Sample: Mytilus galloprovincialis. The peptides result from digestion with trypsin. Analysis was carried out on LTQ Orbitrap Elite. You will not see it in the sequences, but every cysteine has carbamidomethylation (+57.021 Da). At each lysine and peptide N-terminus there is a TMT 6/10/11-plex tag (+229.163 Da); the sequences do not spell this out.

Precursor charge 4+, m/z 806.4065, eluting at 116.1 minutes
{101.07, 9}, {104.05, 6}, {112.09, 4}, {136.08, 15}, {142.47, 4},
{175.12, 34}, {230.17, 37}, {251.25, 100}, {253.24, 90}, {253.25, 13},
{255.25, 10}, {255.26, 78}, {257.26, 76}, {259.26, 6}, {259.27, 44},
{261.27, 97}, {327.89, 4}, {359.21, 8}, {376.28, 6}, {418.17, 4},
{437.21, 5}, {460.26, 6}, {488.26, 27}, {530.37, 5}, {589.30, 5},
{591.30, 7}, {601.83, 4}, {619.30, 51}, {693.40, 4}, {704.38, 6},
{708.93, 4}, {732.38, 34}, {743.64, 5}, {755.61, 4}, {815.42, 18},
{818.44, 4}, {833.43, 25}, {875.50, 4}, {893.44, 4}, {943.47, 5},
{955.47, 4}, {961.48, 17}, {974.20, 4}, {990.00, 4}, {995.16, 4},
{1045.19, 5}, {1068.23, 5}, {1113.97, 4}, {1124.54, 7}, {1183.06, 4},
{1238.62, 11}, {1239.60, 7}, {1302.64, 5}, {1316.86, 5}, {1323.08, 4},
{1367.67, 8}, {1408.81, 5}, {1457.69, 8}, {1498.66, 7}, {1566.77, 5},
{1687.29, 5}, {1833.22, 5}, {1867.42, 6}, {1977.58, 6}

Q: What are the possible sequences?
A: EEMITQYNMEKEESNNKFDR - 99%

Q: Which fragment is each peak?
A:
y1: 175.12
y3: 437.21
y9: 1367.67
y17^2+: 1302.64
y19^3+: 955.47
b1: 359.21
b2: 488.26
b3: 619.30
b4: 732.38
b5: 833.43
b6: 961.48
b7: 1124.54
b10: 1498.66
b5-H2O: 815.42
b6-H2O: 943.47
a2: 460.26
a3: 591.30
a4: 704.38
immonium Q: 101.07
immonium M: 104.05
immonium R-NH3: 112.09
immonium Y: 136.08
intact tag: 230.17